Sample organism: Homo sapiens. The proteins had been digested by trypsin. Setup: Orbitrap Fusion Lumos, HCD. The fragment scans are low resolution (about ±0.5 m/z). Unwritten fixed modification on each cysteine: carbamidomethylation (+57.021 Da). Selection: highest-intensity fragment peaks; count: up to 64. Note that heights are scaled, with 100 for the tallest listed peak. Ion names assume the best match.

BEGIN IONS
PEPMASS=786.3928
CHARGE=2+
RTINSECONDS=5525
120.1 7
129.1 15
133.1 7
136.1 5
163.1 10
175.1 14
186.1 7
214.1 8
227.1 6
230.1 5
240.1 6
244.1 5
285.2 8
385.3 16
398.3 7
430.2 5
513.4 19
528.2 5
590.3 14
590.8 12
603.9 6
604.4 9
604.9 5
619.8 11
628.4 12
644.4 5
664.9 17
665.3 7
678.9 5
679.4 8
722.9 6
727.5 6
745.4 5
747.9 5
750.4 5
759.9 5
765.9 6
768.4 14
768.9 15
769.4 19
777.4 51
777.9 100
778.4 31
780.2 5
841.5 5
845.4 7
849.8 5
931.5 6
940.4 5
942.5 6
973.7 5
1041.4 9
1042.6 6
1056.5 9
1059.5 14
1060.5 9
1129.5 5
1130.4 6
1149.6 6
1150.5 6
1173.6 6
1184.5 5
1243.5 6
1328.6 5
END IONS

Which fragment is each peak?
y1+ (175.1); b2-NH3+ (227.1); b2+ (244.1); y3+ (385.3); y4+ (513.4); y5+ (628.4); y12++ (664.9); y6+ (727.5); p-H2O++ (777.9); y7+ (841.5); b8+ (845.4); y8+ (942.5); b10-H2O+ (1041.4); y9+ (1056.5); b10+ (1059.5); b10+ isotope (1060.5); y10+ (1184.5); y12+ (1328.6)

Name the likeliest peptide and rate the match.
QDGSQNTNVDKPLR
Assignment confidence: 0.99
Could also be: none found

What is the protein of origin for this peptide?
Far upstream element-binding protein 2 (KHSRP, Q92945), residues 271 to 284.

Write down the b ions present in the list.
b2, b8 and b10.

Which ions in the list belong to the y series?
y1, y3, y4, y5, y6, y7, y8, y9, y10 and y12.